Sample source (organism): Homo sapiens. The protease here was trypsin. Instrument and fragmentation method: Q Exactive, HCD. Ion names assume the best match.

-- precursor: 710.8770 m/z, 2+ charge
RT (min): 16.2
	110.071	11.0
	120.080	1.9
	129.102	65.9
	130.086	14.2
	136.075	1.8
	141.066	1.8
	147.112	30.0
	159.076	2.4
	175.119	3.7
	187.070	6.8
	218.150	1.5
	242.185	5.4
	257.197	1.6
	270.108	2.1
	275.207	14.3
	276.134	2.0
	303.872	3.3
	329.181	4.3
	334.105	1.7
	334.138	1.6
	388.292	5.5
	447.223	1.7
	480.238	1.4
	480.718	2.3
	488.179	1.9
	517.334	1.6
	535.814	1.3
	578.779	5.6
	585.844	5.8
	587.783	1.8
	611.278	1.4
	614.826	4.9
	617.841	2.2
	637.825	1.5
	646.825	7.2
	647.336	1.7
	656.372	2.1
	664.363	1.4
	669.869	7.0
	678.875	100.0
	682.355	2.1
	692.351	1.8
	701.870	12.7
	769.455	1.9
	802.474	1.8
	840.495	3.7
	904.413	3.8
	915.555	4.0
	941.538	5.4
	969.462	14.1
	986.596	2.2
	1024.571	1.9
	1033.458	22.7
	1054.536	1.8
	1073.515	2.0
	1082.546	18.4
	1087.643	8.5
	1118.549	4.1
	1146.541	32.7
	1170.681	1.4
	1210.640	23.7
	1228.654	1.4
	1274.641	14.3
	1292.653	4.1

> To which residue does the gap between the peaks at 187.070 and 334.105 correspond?
Observed difference: 147.035. Matching residue: methionine (M) with oxidation. Residue mass: 147.035.

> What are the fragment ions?
147.11  y1 +K
275.21  y2 +K
388.29  y3 +L
517.33  y4 +E
802.47  y6 +RE
915.56  y7 +L
986.60  y8 +A
1087.64  y9 +T
617.84  y10++ +M[Oxidation]
187.07  b2 +GE
334.11  b3 +M[Oxidation]
904.41  b8
1033.46  b9 +E
1146.54  b10 +L
1274.64  b11 +K
637.83  b11++
129.10  y1-H2O
130.09  y1-NH3
257.20  y2-H2O
535.81  y9-NH3++
1170.68  y10-CH4SO
585.84  y10-CH4SO++
270.11  b3-CH4SO
488.18  b5-H2O
969.46  b9-CH4SO
1082.55  b10-CH4SO
1210.64  b11-CH4SO
159.08  a2
1118.55  a10
678.88  prec-CH4SO++
701.87  prec-H2O++

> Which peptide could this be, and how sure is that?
{"GEM[Oxidation]TALREELKK": "confident"}

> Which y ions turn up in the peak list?
y1, y2, y3, y4, y6, y7, y8, y9 and y10.

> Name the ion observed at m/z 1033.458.
The ion observed at m/z 1033.458 is b9. It represents the first 9 residues (GEMTALREE), charge 1+.

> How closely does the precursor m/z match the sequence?
Expected m/z 710.8769; deviation +0.2 ppm.